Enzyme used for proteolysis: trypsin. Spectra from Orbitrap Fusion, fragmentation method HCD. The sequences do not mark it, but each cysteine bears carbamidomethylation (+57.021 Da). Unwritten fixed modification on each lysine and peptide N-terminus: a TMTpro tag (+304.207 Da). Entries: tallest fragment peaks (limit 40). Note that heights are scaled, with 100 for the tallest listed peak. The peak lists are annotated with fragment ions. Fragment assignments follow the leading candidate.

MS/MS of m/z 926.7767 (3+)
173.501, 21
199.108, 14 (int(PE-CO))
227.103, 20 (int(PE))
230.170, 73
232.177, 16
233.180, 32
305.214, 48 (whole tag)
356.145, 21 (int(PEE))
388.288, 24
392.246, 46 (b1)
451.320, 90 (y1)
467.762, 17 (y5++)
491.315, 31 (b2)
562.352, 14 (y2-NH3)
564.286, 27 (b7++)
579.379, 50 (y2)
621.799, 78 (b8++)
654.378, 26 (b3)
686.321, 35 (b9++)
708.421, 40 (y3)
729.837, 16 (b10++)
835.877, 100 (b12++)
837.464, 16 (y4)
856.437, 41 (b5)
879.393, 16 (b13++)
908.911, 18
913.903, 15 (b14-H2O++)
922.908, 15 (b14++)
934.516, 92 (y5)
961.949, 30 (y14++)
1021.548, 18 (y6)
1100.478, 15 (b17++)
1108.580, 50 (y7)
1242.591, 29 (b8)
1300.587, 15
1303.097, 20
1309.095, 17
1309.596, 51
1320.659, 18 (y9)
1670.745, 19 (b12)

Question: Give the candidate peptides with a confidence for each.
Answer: SVYSDRDDESPDSSPEEQK
Confidence: 99%
Could also be: nothing close

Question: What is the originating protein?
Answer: Ankyrin 2 (Ank2, F1M5N3), residues 3219 to 3237 (other genes whose proteins hold it: 1).

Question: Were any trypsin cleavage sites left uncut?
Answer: Missed sites: 1, after R6.